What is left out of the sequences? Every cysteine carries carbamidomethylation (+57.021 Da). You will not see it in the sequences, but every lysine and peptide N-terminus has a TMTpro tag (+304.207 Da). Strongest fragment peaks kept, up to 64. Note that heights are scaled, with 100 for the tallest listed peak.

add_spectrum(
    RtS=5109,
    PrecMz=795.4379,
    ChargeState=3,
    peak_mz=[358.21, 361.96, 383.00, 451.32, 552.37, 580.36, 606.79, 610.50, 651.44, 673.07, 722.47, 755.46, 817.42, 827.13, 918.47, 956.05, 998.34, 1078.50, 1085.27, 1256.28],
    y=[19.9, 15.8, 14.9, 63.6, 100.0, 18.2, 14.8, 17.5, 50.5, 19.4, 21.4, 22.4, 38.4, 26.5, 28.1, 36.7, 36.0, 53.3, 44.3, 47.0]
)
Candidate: FSFMTCPFILNAVTK, very strong, 99%
Mods: only the fixed ones
Chemical formula: C99[13C]14H176N20[15N]4O27S2
Monoisotopic mass: 2383.2929 Da
Mass error: -0.4 ppm
Matched intensity: 54%
Cleavages seen: 7 of 14
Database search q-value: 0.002
From protein: Ubiquitin-protein ligase E3A (UBE3A, Q05086)
Location: 475-489
Protein's organism: Homo sapiens
Observed mass: 2383.292 Da
Fragment annotation: {"y2": 552.37, "y1": 451.32, "b6": 1078.50, "y3": 651.44, "b4": 817.42, "b5": 918.47, "y4": 722.47, "internal PFI": 358.21}

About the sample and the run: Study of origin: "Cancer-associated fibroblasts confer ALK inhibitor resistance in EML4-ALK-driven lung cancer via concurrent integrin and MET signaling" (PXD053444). Sampled organism(s): Homo sapiens. Recorded for this sample: run type: fraction series; extract: whole proteome (no phospho-enrichment); tmt channels: vehicle (DMSO) or ALK inhibitor (AL1), monoculture or coculture with fibroblasts, 4 replicates each; fraction: 15. Proteins were subjected to digestion with trypsin. Acquisition instrument: Q Exactive.